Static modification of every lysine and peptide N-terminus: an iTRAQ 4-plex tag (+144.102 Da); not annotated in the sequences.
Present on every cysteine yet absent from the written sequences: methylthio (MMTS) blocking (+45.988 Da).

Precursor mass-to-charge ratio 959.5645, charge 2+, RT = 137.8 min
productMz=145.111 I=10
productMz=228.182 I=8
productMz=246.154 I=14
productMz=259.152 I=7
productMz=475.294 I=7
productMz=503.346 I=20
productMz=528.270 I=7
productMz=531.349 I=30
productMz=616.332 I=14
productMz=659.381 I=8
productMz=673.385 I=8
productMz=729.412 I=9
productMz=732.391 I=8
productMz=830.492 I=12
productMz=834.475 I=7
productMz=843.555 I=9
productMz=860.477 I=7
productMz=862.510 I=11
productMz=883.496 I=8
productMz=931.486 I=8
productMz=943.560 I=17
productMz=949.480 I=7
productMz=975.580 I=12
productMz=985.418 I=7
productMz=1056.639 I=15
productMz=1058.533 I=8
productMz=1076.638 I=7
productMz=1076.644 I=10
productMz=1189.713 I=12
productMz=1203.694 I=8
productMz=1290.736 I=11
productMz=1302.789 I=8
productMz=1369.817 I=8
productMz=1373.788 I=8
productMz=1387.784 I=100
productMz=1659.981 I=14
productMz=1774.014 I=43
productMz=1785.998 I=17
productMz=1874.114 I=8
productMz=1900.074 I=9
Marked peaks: 246.154: y2, 259.152: b1, 503.346: a2, 531.349: b2, 616.332: y6, 729.412: y7, 830.492: y14^2, 862.510: b5, 943.560: y9, 975.580: b6, 1056.639: y10, 1076.638: b7, 1189.713: b8, 1203.694: y11, 1290.736: y12, 1302.789: b9, 1387.784: y13, 1659.981: y14
Suggested sequence: NKPSFITLLGLAEAR [high]
Modifications: only the fixed ones; Molecular formula: C82[13C]6H148N22[15N]2O23; Monoisotopic mass: 1917.1291 Da; Precursor error: -7.6 ppm; Matched intensity: 60%; Cleavages seen: 10 of 14; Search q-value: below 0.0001; Protein: Geranyl transferase (DN052_15875, A0A2W1K083); Residues: 256-270; Organism: Acidithiobacillus ferrooxidans; Precursor neutral mass: 1917.114 Da

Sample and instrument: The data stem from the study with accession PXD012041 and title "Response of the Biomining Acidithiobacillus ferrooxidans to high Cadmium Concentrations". Origin (species): Acidithiobacillus ferrooxidans ATCC 53993. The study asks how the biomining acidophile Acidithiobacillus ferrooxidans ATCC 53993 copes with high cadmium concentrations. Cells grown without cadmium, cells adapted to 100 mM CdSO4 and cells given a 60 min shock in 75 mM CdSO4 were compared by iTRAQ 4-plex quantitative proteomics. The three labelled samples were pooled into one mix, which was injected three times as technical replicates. The sample: strain: ATCC 53993; material: cells; itraq mix: control (114), adapted to 100 mM CdSO4 (115), 60 min shock in 75 mM CdSO4 (116). Enzyme: trypsin. Source instrument: TripleTOF 5600.